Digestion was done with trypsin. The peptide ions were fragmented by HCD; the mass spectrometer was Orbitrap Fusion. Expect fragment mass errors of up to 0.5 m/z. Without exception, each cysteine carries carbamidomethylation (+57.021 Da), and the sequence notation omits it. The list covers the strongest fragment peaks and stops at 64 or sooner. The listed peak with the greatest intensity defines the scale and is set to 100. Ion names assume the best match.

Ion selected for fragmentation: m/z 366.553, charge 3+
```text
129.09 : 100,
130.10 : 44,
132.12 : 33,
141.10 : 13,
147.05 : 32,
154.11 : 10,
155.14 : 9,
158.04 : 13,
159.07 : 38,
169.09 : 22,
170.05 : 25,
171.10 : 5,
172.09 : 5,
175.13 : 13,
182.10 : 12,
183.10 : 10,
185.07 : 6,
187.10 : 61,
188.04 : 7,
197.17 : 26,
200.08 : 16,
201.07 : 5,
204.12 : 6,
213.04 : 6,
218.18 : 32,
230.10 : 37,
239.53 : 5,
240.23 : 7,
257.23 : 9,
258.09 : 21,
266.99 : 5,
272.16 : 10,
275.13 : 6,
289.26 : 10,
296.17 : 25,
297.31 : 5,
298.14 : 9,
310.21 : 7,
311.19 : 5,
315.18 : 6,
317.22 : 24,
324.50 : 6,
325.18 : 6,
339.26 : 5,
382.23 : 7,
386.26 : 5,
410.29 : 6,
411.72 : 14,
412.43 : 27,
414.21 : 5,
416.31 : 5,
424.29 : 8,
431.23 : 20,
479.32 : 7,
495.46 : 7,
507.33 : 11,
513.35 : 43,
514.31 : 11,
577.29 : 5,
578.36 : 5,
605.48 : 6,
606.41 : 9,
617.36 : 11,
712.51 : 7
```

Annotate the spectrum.
147.05: y1, 218.18: y2, 317.22: y3, 416.31: y4, 513.35: y5, 257.23: y5²⁺, 712.51: y7, 258.09: b2, 386.26: b3, 129.09: y1-H2O, 230.10: a2, 159.07: imm(W), 514.31: y5 iso1

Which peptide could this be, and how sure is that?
{"AWQAKPVVAK": "firm"}

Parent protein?
serine-type D-Ala-D-Ala carboxypeptidase (HKX05_07025, A0A7Y7UQT7, Sphingomonas sanguinis), residues 283 to 292; the same sequence is also encoded elsewhere (other genes: 3).

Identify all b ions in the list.
b2 and b3.

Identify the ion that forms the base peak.
mz=129.09; ion=y1-H2O; description=the last residue (K), charge 1+ after loss of water